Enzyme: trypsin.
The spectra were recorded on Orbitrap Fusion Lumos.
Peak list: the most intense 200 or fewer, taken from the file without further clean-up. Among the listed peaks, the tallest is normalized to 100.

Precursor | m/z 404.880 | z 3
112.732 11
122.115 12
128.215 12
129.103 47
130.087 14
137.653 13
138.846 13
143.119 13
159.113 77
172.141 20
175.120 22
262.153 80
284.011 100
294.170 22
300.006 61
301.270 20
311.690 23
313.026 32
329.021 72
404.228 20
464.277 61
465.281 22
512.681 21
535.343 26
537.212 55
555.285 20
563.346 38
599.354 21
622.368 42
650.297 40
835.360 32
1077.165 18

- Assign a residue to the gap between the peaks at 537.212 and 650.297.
  Taking the difference yields 113.085, in agreement with leucine or isoleucine (L/I), residue mass 113.084.

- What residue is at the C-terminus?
  Arginine, i.e. R.

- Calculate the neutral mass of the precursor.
  The m/z less the proton mass (1.00728), all multiplied by 3, is 1211.618 Da.

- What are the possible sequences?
  1) RHVAVIC[+57.0215]DSR (0.99)

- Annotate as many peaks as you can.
  y_1 = 175.120 | y_2 = 262.153 | y_4 = 537.212 | y_5 = 650.297 | b_2 = 294.170 | b_4 = 464.277 | b_5 = 563.346 | b_4 isotope = 465.281

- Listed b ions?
  b2, b4 and b5.

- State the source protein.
  DNA-binding protein SMUBP-2 (IGHMBP2, P38935), residues 606 to 615.